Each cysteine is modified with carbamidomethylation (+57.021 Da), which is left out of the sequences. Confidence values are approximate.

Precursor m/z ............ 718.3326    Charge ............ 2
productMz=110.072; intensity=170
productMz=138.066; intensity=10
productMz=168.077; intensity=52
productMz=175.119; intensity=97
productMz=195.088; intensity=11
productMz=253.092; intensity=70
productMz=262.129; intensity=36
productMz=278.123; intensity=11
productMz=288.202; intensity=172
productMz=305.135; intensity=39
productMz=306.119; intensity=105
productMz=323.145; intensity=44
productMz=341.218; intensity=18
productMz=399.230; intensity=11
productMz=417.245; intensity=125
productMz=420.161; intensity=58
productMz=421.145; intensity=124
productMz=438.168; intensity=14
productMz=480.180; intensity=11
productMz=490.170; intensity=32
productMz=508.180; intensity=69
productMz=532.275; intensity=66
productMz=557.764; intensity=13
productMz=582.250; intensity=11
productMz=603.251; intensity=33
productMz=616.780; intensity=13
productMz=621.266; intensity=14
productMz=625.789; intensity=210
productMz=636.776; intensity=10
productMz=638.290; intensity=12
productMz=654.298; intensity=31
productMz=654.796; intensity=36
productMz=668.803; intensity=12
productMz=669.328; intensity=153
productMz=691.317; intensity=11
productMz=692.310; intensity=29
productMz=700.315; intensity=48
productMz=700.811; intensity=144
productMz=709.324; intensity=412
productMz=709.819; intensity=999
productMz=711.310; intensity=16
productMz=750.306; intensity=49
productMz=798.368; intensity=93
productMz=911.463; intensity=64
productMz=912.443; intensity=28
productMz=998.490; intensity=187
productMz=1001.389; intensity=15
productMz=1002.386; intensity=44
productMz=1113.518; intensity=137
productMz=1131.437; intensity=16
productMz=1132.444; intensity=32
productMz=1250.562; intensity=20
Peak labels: y(1) +R = 175.119; y(2) +L = 288.202; y(3) +E = 417.245; y(4) +D = 532.275; y(5) +H = 669.328; y(6) +E = 798.368; y(7) +L = 911.463; y(8) +S = 998.490; y(9) +D = 1113.518; y(10) +H = 1250.562; y(10)^2+ = 625.789; y(11)^2+ +G = 654.298; b(3) +QGH = 323.145; b(4) +D = 438.168; b(6) +SL = 638.290; y(3)-H2O = 399.230; y(10)-H2O^2+ = 616.780; b(2)-H2O = 168.077; b(3)-H2O = 305.135; b(3)-NH3 = 306.119; b(4)-H2O = 420.161; b(4)-NH3 = 421.145; b(5)-NH3 = 508.180; b(6)-NH3 = 621.266; b(7)-NH3 = 750.306; b(9)-H2O = 1001.389; b(9)-NH3 = 1002.386; b(10)-NH3 = 1131.437; precursor-H2O^2+ = 709.324; precursor-NH3^2+ = 709.819; internal GH = 195.088; internal HD = 253.092; immonium H = 110.072; y(11)^2+ M+1 = 654.796
Match: QGHDSLEHDELR [0.99]
Modified residues: none
Theoretical neutral mass: 1434.6488 Da
Precursor mass error: +1.3 ppm
Matched intensity: 88%
Bond coverage: 11 of 11
Protein's organism: Homo sapiens
Neutral mass: 1434.651 Da

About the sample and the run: The material is from Homo sapiens. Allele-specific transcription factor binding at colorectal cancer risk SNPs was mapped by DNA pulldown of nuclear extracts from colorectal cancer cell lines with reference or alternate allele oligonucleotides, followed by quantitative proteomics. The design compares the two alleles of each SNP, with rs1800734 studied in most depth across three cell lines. The sample: strain: LoVo. The protein sample was treated with trypsin for digestion. Fragmentation = HCD.